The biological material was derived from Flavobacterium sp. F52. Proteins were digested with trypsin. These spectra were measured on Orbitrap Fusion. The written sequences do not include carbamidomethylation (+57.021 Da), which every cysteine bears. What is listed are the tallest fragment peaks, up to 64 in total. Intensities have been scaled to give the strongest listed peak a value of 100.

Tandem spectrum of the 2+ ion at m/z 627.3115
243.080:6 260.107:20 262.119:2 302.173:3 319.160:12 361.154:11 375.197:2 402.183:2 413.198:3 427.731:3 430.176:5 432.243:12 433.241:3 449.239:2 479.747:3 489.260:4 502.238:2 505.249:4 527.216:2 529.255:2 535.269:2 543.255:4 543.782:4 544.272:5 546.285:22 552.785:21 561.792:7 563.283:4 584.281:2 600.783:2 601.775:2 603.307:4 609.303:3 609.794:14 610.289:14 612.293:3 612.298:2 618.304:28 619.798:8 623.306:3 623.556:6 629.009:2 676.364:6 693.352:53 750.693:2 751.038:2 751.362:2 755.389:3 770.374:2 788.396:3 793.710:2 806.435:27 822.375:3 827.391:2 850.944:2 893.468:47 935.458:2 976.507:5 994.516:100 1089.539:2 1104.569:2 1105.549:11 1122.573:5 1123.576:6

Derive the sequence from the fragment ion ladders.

The precursor, m/z 627.3115 with charge state 2+, has neutral mass 1252.608 Da.

Reading from the C-terminal end, the y series starts at water plus a proton (19.018):
y? 319.160: +300.142 = a gap that fits H + Y, or N + W (order open)
y? 432.243: +113.083 = L/I
y? 546.285: +114.042 = N
y? 693.352: +147.067 = F
y? 806.435: +113.083 = L/I
y? 893.468: +87.033 = S
y? 994.516: +101.048 = T
y? 1122.573: +128.057 = Q
From: last y ion; to: whole peptide (MH+); difference: 131.04 = M

Series: b; read from: N-terminus; start: a proton (1.007):
b2 260.107: +259.100 = a gap that fits C(+57.02) + V, or M + Q (order open)
b3 361.154: +101.047 = T
b? 822.375: +461.221 = an unresolved gap
b? 935.458: +113.083 = L/I
End of the b ladder to MH+ - H2O: 300.15 = an unresolved gap

From these steps alone: MQTSLFNL[300.142]. L stands for leucine or isoleucine, which have the same mass.

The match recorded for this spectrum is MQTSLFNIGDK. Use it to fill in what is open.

300.142 = GDK (calculated 300.143)
Whole peptide: calculated 1252.612 Da, measured 1252.608.

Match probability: 0.99
Peak annotations: 243.080: b2-NH3+ | 260.107: b2+ | 262.119: int(FN) | 319.160: y3+ | 361.154: b3+ | 430.176: b4-H2O+ | 432.243: y4+ | 449.239: int(TSLF) | 529.255: y5-NH3+ | 543.255: b5-H2O+ | 546.285: y5+ | 552.785: y10-H2O++ | 561.792: y10++ | 618.304: p-H2O++ | 693.352: y6+ | 806.435: y7+ | 822.375: b7+ | 893.468: y8+ | 935.458: b8+ | 976.507: y9-H2O+ | 994.516: y9+ | 1104.569: y10-H2O+ | 1105.549: y10-NH3+ | 1122.573: y10+ | 1123.576: y10+ isotope